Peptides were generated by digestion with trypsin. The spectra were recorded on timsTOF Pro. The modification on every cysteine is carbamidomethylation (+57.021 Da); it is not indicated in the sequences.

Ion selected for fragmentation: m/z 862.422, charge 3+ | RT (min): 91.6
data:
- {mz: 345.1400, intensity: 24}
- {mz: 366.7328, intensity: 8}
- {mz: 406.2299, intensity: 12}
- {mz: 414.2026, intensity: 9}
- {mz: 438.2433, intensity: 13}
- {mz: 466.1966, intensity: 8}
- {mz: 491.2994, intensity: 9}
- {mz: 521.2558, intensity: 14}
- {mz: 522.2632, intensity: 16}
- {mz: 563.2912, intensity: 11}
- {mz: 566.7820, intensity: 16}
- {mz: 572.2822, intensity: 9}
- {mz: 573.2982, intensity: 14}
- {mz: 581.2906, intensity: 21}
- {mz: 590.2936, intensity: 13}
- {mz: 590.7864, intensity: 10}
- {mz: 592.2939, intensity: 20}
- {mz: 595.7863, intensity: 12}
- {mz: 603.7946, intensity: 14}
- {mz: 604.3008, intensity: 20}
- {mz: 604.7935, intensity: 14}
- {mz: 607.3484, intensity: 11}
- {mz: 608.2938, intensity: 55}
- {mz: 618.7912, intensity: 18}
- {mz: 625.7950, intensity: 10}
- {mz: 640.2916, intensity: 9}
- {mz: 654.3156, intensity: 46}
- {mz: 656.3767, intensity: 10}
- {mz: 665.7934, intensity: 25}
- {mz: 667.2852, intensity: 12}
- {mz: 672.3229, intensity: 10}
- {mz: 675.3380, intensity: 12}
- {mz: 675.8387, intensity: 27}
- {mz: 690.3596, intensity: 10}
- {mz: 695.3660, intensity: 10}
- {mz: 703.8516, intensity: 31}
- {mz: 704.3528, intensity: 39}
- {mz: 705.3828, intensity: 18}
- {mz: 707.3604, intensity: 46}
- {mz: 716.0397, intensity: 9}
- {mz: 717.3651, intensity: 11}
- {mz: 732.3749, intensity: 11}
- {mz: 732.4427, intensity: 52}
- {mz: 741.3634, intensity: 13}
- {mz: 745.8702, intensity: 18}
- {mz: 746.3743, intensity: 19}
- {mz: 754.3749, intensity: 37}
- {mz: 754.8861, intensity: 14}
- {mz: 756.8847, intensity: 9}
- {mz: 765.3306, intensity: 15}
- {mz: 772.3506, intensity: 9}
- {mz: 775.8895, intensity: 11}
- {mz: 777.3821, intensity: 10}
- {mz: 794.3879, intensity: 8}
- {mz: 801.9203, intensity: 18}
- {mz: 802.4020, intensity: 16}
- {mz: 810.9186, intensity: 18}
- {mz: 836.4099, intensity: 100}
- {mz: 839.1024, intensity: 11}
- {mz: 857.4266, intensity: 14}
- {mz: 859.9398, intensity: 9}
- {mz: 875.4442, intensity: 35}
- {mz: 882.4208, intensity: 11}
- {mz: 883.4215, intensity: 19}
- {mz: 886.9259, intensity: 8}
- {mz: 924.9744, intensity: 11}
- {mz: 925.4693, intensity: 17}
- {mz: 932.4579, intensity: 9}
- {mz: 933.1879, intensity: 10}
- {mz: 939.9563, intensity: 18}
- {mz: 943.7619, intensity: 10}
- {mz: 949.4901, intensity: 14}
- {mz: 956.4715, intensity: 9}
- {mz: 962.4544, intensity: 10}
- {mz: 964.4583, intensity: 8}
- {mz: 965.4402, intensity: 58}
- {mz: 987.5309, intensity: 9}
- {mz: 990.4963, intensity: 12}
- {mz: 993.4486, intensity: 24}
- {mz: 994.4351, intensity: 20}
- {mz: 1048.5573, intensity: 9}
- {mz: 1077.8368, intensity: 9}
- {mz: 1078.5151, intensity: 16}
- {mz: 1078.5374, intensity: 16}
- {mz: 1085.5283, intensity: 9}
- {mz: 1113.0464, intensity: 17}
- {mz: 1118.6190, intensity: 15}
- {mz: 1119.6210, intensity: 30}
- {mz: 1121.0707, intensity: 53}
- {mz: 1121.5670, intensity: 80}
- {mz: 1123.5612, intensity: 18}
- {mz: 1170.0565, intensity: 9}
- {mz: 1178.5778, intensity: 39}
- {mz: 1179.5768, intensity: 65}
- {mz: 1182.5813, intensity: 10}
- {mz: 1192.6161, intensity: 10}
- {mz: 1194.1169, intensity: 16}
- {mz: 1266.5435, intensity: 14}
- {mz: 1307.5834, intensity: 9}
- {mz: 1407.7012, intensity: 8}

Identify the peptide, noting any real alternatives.
TQDPPIEHELFVTLEEVSN(+0.98)GTTK (98%)

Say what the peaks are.
- 406.2299: y4+
- 521.2558: y5+
- 608.2938: y6+
- 707.3604: y7+
- 836.4099: y8+
- 965.4402: y9+
- 1078.5374: y10+
- 1179.5768: y11+
- 590.2936: y11++
- 1121.0707: y20++
- 1178.5778: y21++
- 345.1400: b3+
- 654.3156: b11++
- 703.8516: b12++
- 754.3749: b13++
- 810.9186: b14++
- 875.4442: b15++
- 939.9563: b16++
- 581.2906: y11-H2O++
- 1407.7012: y13-H2O+
- 704.3528: y13-H2O++
- 1170.0565: y21-NH3++
- 745.8702: b13-NH3++
- 801.9203: b14-H2O++
- 802.4020: b14-NH3++
- 746.3743: b13-NH3++ 13C
- 1121.5670: y20++ 13C

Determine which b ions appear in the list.
b3, b11, b12, b13, b14, b15 and b16.

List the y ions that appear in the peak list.
y4, y5, y6, y7, y8, y9, y10, y11, y20 and y21.

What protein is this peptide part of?
J domain-containing protein (XAT740_LOCUS17942, A0A814NJL6, Adineta ricciae), residues 154 to 176; it is shared, with other genes numbering 2.

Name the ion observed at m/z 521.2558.
The ion at m/z 521.2558 is y5+, corresponding to the last 5 residues (NGTTK), charge 1+.